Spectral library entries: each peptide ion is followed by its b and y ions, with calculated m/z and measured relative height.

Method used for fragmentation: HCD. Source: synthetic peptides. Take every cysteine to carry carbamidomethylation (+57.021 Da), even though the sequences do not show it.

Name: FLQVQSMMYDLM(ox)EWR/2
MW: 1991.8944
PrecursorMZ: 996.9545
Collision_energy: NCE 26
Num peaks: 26
175.119 10 y1
261.160 23 b2
361.198 14 y2
389.218 100 b3
488.287 30 b4
490.241 12 y3
616.345 14 b5
637.276 14 y4
703.377 8 b6
750.360 16 y5
753.315 3 y11(2+)
834.418 6 b7
865.387 32 y6
866.878 8 y13(2+)
923.420 1 y14(2+)
965.458 11 b8
1028.451 48 y7
1128.522 3 b9
1159.491 50 y8
1243.549 2 b10
1290.532 30 y9
1356.633 1 b11
1377.564 59 y10
1505.622 37 y11
1604.691 17 y12
1732.749 1 y13

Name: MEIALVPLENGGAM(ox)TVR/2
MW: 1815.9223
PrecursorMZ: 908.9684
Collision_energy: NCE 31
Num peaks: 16
175.119 5 y1
261.090 29 b2
374.174 22 b3
445.212 41 b4
558.296 15 b5
580.790 8 y11(2+)
630.324 2 y12(2+)
657.364 4 b6
707.350 3 y7
821.393 5 y8
950.436 5 y9
1063.520 3 y10
1160.573 100 y11
1259.641 12 y12
1372.725 4 y13
1443.762 3 y14

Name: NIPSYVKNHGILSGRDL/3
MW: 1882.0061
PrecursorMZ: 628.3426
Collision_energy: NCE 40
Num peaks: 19
132.102 19 y1
228.134 20 b2
325.187 8 b3
460.251 16 y4
484.270 14 y9(2+)
541.291 9 y10(2+)
547.283 54 y5
605.339 22 y11(2+)
654.873 12 y12(2+)
660.367 70 y6
736.404 10 y13(2+)
773.452 28 y7
779.920 26 y14(2+)
828.447 17 y15(2+)
830.473 100 y8
967.532 58 y9
1081.575 54 y10
1209.670 33 y11
1308.738 7 y12

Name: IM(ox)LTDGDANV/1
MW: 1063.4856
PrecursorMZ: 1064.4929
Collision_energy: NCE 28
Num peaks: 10
261.127 100 b2
374.211 56 b3
475.258 33 b4
590.285 37 b5
647.307 12 b6
691.289 20 y7
762.334 40 b7
804.373 33 y8
833.371 21 b8
947.414 34 b9

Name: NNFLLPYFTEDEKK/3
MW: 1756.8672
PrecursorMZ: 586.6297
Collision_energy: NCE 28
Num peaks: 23
147.113 9 y1
229.093 33 b2
275.208 7 y2
375.187 5 y6(2+)
376.162 15 b3
404.250 4 y3
448.722 5 y7(2+)
489.246 4 b4
519.277 2 y4
530.253 3 y8(2+)
578.780 100 y9(2+)
602.330 3 b5
635.322 50 y10(2+)
648.320 6 y5
691.864 16 y11(2+)
749.368 24 y6
765.398 10 y12(2+)
822.419 3 y13(2+)
862.446 2 b7
896.436 16 y7
1059.499 8 y8
1156.552 36 y9
1269.636 3 y10

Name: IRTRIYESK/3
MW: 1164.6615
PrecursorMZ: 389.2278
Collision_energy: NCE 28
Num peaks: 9
147.113 22 y1
234.145 33 y2
264.174 11 b4(2+)
270.192 3 b2
320.716 4 b5(2+)
402.248 15 b6(2+)
448.745 5 y7(2+)
466.769 100 b7(2+)
510.285 42 b8(2+)

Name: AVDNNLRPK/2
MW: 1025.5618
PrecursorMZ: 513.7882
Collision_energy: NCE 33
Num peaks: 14
147.113 8 y1
171.113 20 b2
244.166 18 y2
286.140 6 b3
371.222 6 y6(2+)
400.267 12 y3
428.735 18 y7(2+)
478.270 13 y8(2+)
513.351 12 y4
627.394 15 y5
741.437 29 y6
783.411 13 b7
856.464 100 y7
955.532 2 y8

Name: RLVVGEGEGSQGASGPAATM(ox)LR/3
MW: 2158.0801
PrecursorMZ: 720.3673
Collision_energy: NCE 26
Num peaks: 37
175.119 17 y1
270.192 6 b2
288.203 5 y2
369.261 24 b3
388.210 94 y7(2+)
416.721 16 y8(2+)
420.732 6 b8(2+)
449.243 10 b9(2+)
460.237 12 y9(2+)
468.329 39 b4
492.759 14 b10(2+)
525.351 9 b5
536.286 35 y4
556.788 9 b11(2+)
585.299 93 b12(2+)
588.296 15 y12(2+)
607.323 39 y5
620.818 20 b13(2+)
654.393 27 b6
664.334 13 b14(2+)
678.360 22 y6
692.844 10 b15(2+)
711.415 24 b7
775.413 100 y7
832.435 63 y8
840.457 30 b8
846.386 13 y18(2+)
897.479 29 b9
919.467 91 y9
984.511 24 b10
990.504 12 y10
1047.525 35 y11
1112.569 20 b11
1169.591 15 b12
1240.628 19 b13
1327.660 9 b14
1384.682 20 b15

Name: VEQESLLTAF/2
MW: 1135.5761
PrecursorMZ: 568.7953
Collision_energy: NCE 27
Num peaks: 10
166.086 100 y1
229.118 11 b2
237.123 36 y2
338.171 5 y3
357.177 4 b3
486.219 5 b4
686.336 13 b6
799.420 6 b7
900.467 4 b8
971.504 10 b9

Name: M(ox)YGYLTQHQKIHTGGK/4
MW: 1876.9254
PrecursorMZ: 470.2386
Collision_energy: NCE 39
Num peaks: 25
131.081 13 y3(2+)
147.113 91 y1
167.092 16 y5(3+)
204.134 51 y2
250.135 9 y5(2+)
261.156 65 y3
311.106 15 b2
335.858 7 y9(3+)
362.203 100 y4
368.127 14 b3
370.724 8 y7(2+)
412.227 12 y11(3+)
499.262 69 y5
503.283 57 y9(2+)
506.250 12 b12(3+)
567.312 8 y10(2+)
612.346 39 y6
617.836 31 y11(2+)
674.378 19 y12(2+)
690.342 5 b11(2+)
740.441 30 y7
784.421 13 y14(2+)
809.396 7 b13(2+)
868.500 14 y8
1005.559 17 y9

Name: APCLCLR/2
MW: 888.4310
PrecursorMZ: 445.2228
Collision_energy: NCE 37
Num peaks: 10
169.097 14 b2
175.119 19 y1
288.203 6 y2
329.128 3 b3
361.178 2 y5(2+)
409.704 23 y6(2+)
448.234 23 y3
561.318 43 y4
721.348 100 y5
818.401 10 y6